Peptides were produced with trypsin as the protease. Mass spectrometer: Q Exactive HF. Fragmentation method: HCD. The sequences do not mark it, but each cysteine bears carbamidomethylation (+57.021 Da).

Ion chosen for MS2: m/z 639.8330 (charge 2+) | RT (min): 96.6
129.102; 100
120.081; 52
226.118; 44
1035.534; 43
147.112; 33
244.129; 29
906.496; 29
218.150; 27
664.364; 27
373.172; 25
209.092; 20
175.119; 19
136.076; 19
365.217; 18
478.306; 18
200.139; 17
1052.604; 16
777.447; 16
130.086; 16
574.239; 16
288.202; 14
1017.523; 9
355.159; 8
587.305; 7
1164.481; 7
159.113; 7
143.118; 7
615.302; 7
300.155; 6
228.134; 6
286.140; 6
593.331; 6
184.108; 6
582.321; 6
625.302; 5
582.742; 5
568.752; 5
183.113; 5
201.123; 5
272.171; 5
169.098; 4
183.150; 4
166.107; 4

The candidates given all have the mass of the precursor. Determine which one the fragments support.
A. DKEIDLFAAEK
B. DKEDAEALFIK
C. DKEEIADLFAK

C
Matched b and y ions stand at 6 for A, 6 for B and 13 for C.

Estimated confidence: confident, 99%
Marked peaks: 120.081: imm. F; 129.102: y1-H2O; 130.086: y1-NH3; 147.112: y1; 200.139: y2-H2O; 201.123: y2-NH3; 218.150: y2; 226.118: b2-H2O; 244.129: b2; 300.155: internal IAD; 355.159: b3-H2O; 365.217: y3; 373.172: b3; 478.306: y4; 582.321: y10^2+; 587.305: a5; 593.331: y5; 615.302: b5; 664.364: y6; 777.447: y7; 906.496: y8; 1017.523: y9-H2O; 1035.534: y9